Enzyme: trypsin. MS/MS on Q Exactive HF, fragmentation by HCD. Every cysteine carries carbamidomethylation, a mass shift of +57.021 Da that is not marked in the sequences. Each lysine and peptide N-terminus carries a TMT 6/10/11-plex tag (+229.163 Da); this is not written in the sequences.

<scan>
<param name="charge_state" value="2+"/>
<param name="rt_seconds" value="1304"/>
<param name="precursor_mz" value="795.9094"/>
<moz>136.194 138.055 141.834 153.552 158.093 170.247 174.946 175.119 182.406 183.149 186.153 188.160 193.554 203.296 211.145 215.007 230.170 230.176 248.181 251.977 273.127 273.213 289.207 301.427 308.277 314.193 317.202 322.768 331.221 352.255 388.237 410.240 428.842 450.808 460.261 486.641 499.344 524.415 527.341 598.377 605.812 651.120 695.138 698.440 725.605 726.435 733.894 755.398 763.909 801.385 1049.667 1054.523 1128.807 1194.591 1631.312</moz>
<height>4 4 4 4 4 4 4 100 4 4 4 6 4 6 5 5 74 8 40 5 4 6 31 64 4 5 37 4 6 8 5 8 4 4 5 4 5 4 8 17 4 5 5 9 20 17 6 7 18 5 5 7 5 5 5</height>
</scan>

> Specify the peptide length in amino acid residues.
The peptide is 11 residues long.

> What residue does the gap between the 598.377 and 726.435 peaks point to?
It works out to 128.058, which fits glutamine (Q) (residue mass 128.059).

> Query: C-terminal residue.
Arginine, symbol R.

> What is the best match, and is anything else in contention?
SPLAQM[+15.9949]EEERR, 99%

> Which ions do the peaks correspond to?
158.093	y1-NH3
175.119	y1
230.170	intact tag
289.207	a1
314.193	y2-NH3
317.202	b1
331.221	y2
410.240	PLAQ internal
460.261	y3
499.344	a3
527.341	b3
598.377	b4
698.440	a5
726.435	b5
763.909	precursor-CH4SO++
801.385	y6-CH4SO

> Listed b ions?
b1, b3, b4 and b5.

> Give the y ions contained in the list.
y1, y2 and y3.

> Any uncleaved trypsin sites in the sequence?
Cleavage did not occur after R10; the total is 1.

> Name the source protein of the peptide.
Septin-7 (Septin7, O55131), residues 333 to 343.